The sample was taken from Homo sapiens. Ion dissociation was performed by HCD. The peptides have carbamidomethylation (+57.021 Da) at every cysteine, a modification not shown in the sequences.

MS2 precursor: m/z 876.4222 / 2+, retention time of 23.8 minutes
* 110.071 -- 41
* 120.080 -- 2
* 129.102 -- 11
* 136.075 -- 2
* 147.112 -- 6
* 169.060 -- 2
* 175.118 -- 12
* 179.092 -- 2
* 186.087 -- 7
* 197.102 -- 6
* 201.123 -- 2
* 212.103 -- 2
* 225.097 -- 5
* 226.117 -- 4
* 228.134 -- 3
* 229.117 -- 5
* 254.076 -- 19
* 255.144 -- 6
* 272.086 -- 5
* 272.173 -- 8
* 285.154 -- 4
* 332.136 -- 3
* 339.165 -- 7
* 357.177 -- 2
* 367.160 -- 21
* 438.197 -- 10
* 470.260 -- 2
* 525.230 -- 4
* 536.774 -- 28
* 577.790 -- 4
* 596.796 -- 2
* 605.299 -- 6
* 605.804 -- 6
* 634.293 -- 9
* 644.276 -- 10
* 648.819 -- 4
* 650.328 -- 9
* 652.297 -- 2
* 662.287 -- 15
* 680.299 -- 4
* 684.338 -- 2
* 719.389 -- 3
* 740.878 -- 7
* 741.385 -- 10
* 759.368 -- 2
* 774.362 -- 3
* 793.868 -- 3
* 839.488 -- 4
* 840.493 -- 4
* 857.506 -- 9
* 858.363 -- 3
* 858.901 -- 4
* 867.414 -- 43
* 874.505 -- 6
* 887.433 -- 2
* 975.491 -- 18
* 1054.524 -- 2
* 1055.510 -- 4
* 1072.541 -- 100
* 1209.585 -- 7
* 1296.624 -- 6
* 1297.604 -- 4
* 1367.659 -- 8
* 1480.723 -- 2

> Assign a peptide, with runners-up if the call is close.
[Acetyl]-NDIASHPPVEGSYAPR
Est. probability: 0.99

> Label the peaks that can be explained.
175.12 = y1, 272.17 = y2, 650.33 = y6, 975.49 = y9, 1072.54 = y10, 536.77 = y10++, 1209.59 = y11, 605.30 = y11++, 1296.62 = y12, 648.82 = y12++, 1367.66 = y13, 684.34 = y13++, 740.88 = y14++, 272.09 = b2, 680.30 = b6, 255.14 = y2-NH3, 1054.52 = y10-H2O, 1055.51 = y10-NH3, 596.80 = y11-NH3++, 254.08 = b2-H2O, 367.16 = b3-H2O, 438.20 = b4-H2O, 525.23 = b5-H2O, 662.29 = b6-H2O, 357.18 = a3, 867.41 = prec-H2O++, 197.10 = internal SH-CO, 201.12 = internal DI-CO, 225.10 = internal SH, 229.12 = internal DI, 110.07 = Imm-H, 136.08 = Imm-Y, 605.80 = y11++ iso1, 741.39 = y14++ iso1

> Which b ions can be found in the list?
b2 and b6.

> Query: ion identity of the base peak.
m/z 1072.541: y10, the last 10 residues (PPVEGSYAPR), charge 1+.

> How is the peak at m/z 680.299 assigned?
The annotation at m/z 680.299 is b6, which stands for the first 6 residues (NDIASH), charge 1+.

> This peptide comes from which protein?
Staphylococcal nuclease domain-containing protein 1 (SND1, Q7KZF4), residues 716 to 731.